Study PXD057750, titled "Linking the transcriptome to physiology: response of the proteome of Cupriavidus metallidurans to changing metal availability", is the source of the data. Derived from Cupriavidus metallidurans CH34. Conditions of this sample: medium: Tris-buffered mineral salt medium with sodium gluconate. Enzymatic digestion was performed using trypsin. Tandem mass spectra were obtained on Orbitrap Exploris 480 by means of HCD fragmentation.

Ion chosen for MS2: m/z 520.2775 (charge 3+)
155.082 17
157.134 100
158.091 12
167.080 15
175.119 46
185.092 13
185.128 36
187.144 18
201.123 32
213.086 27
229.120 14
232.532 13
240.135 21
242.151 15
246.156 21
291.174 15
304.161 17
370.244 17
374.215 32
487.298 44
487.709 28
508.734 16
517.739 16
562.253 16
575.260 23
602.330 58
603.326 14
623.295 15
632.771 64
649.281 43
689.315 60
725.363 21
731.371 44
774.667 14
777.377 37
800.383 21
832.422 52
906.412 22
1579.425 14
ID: KQLQTQTEDLQAR, 0.99
Modifications: none | Precursor error: -0.3 ppm | Cleavages seen: 8 of 12 | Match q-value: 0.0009 | Source protein: Serine--tRNA ligase (serS, Q1LQJ5) | Position in protein: 38-50 | Taxon: Cupriavidus metallidurans
Peaks accounted for: 158.091 -> y1-NH3, 175.119 -> y1, 240.135 -> b2-NH3, 246.156 -> y2, 291.174 -> b5-H2O^2+, 370.244 -> b3, 374.215 -> y3, 487.298 -> y4, 602.330 -> y5, 731.371 -> y6, 832.422 -> y7